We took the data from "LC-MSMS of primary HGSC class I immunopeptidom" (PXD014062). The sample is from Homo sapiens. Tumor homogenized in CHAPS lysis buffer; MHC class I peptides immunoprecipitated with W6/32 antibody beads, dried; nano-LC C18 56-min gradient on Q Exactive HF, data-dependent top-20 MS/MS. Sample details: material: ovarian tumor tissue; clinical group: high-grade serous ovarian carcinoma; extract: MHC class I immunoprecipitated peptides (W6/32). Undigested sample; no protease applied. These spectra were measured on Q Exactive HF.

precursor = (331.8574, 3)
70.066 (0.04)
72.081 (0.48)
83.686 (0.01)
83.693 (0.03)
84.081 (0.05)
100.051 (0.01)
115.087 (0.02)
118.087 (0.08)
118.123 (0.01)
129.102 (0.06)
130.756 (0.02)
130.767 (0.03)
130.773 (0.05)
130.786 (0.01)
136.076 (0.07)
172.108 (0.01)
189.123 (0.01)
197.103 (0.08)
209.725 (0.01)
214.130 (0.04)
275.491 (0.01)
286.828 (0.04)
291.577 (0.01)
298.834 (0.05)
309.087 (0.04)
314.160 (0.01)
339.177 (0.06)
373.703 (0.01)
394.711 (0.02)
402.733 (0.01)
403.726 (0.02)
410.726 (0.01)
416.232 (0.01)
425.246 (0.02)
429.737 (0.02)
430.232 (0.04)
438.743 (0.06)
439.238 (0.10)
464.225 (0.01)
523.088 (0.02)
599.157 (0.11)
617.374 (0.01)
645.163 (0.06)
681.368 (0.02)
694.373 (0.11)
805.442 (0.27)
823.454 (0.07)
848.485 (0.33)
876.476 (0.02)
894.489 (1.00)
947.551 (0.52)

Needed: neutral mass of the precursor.
It is 992.550 Da, since (m/z − 1.00728) × 3 gives that value.

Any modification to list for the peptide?
No modifications to list.

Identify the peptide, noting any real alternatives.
{"GRYSGRKAV": "high, 99%"}

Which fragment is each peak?
72.081 (Imm-V) | 84.081 (Imm-K-NH3) | 118.087 (y1) | 136.076 (Imm-Y) | 189.123 (y2) | 197.103 (b2-NH3) | 214.130 (b2) | 339.177 (b6++) | 394.711 (b7-NH3++) | 429.737 (b8-H2O++) | 430.232 (b8-NH3++) | 438.743 (b8++) | 464.225 (b4) | 617.374 (y6) | 805.442 (b7) | 848.485 (a8) | 876.476 (b8)

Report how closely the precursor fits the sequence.
From the calculated m/z, 331.8578, an error of -1.2 ppm follows.